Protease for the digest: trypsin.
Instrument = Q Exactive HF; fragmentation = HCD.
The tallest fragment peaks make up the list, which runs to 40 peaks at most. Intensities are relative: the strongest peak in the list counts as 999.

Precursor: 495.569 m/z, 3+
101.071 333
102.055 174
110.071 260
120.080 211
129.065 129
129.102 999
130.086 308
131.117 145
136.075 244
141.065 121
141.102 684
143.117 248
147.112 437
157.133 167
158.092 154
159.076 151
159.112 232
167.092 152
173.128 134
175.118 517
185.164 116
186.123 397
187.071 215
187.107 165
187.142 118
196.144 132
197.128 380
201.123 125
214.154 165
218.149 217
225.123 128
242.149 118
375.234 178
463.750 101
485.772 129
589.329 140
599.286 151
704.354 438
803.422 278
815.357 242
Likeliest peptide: IQGEELSEAEHSR (probable, 90%)
Mods: none
Monoisotopic mass: 1483.6903 Da
Intensity explained: 23%
Bonds covered: 4 of 12
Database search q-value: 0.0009
Observed mass: 1483.685 Da
Order taken from the database: I1-Q2, G3-L6, S7-E8, A9-S12
Annotation:
101.071 333 imm(Q)
102.055 174 imm(E)
110.071 260 imm(H)
120.080 211 n/a
129.065 129 n/a
129.102 999 n/a
130.086 308 n/a
131.117 145 n/a
136.075 244 n/a
141.065 121 n/a
141.102 684 n/a
143.117 248 n/a
147.112 437 n/a
157.133 167 n/a
158.092 154 y1-NH3
159.076 151 n/a
159.112 232 n/a
167.092 152 n/a
173.128 134 n/a
175.118 517 y1
185.164 116 n/a
186.123 397 n/a
187.071 215 n/a
187.107 165 n/a
187.142 118 n/a
196.144 132 n/a
197.128 380 n/a
201.123 125 n/a
214.154 165 a2
218.149 217 n/a
225.123 128 b2-NH3
242.149 118 b2
375.234 178 n/a
463.750 101 n/a
485.772 129 n/a
589.329 140 n/a
599.286 151 y5
704.354 438 n/a
803.422 278 n/a
815.357 242 y7